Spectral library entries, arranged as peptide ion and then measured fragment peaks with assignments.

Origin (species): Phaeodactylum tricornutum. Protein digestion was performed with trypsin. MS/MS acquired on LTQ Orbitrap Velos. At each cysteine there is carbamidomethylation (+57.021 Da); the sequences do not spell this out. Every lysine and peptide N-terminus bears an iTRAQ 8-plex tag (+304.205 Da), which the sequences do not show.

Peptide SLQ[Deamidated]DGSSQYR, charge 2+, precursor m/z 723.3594
101.071	5	immonium Q
112.075	3	?
136.076	9	immonium Y
139.086	5	?
141.094	8	?
143.101	8	?
145.103	6	?
147.110	7	?
149.116	4	?
157.097	49	?
158.081	38	?
159.104	39	?
160.088	21	?
161.110	77	?
162.094	37	?
162.114	100	?
163.098	46	?
165.118	7	?
166.102	3	?
170.100	4	?
173.110	3	?
175.119	23	y1
190.137	3	?
201.123	5	?
201.184	13	?
203.183	5	?
204.153	6	?
205.136	3	?
205.190	11	?
216.097	4	?
219.194	7	?
221.193	4	?
223.201	5	?
259.148	4	?
305.210	8	cleaved tag
321.156	10	y2-NH3
322.235	6	?
338.184	4	y2
364.248	8	a1
374.231	6	?
378.267	5	?
392.240	14	b1
449.210	3	y3-NH3
504.239	8	?
505.332	3	b2
560.287	3	?
561.287	8	?
590.368	7	?
602.296	3	?
634.369	5	b3
658.393	13	?
697.326	47	y6
749.394	5	b4
812.354	11	y7
923.395	3	y8-H2O
941.398	8	y8
1054.478	7	y9
1123.501	4	?
1141.510	38	?
1227.534	3	?
1297.589	5	?
1299.610	4	?
1301.627	4	?
1303.611	3	?
Certainty: secure, 99%

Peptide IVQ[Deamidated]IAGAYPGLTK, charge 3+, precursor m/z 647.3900
136.076	29	immonium Y
171.073	12	?
212.103	8	?
219.194	14	?
253.079	81	?
255.087	11	?
256.166	11	?
305.209	14	cleaved tag
351.207	40	?
360.213	28	?
404.278	10	?
410.261	37	y5++
416.755	31	?
417.269	7	?
418.293	7	b1
433.772	11	?
451.314	57	y1
452.279	15	?
469.290	8	?
481.735	17	?
491.786	8	?
517.362	9	b2
518.803	44	y7-NH3++
522.351	10	?
522.826	8	?
550.385	9	?
552.364	10	y2
554.316	8	?
564.391	11	?
568.342	23	?
607.403	25	?
611.370	9	?
629.382	25	b3-NH3
631.356	10	?
641.379	15	precursor-H2O+++
705.886	7	?
719.417	53	?
720.409	11	?
720.508	8	?
722.471	9	y4
748.441	8	?
770.979	8	?
784.523	9	?
791.447	12	?
791.947	15	?
792.448	21	?
815.391	9	?
819.518	35	y5
832.500	35	?
833.518	9	?
840.702	8	?
841.485	11	?
841.988	13	?
844.033	100	?
866.529	15	?
885.040	14	?
885.536	17	?
887.545	10	b6
896.520	18	?
903.539	42	?
958.580	25	b7
1036.600	75	y7-NH3
1107.632	20	?
1121.643	28	b8
Certainty: probable, 95%